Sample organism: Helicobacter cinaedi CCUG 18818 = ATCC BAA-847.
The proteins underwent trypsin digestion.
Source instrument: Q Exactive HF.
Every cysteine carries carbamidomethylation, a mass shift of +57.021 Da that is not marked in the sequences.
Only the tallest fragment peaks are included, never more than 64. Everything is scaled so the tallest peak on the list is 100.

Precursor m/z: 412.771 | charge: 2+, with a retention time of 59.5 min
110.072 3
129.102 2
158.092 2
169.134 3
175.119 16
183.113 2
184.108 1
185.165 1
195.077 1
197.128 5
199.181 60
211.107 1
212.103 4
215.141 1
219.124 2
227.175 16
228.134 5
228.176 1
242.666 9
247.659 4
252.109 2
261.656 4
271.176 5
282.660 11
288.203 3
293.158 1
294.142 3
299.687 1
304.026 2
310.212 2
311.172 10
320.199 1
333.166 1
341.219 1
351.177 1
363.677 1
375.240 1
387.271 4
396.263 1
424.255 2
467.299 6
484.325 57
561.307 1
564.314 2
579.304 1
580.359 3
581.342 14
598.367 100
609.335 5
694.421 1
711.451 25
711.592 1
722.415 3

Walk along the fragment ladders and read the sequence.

With a charge of 2+, the precursor at m/z 412.771 amounts to 823.527 Da as a neutral molecule.

y ions: C-terminus first, starting mass water plus a proton (19.018):
y1 175.119: +156.101 = R
y2 288.203: +113.084 = L/I
y3 387.271: +99.068 = V
y4 484.325: +97.054 = P
y5 598.367: +114.042 = N
y6 711.451: +113.084 = L/I
Step from the final y ion to the whole peptide (MH+): 113.08 = L/I

b ladder as read from the N-terminus, with a proton (1.007) as the base:
b2 227.175: +226.168 = possibly L/I + L/I
b3 341.219: +114.044 = N

The sequence assigned to this spectrum is IINPVIR, and its computed mass is 823.528 Da. The ladders do not distinguish L from I.

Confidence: very high
Interpreted peaks:
mz,ion
158.09,y1-NH3
169.13,int PV-CO
175.12,y1
184.11,int NP-CO
197.13,int PV
199.18,a2
212.10,int NP
227.18,b2
228.13,int IN
228.18,b2 iso1
242.67,y4++
271.18,y2-NH3
288.20,y2
299.69,y5++
310.21,int PVI
311.17,int NPV
341.22,b3
387.27,y3
424.26,int INPV
467.30,y4-NH3
484.33,y4
581.34,y5-NH3
598.37,y5
694.42,y6-NH3
711.45,y6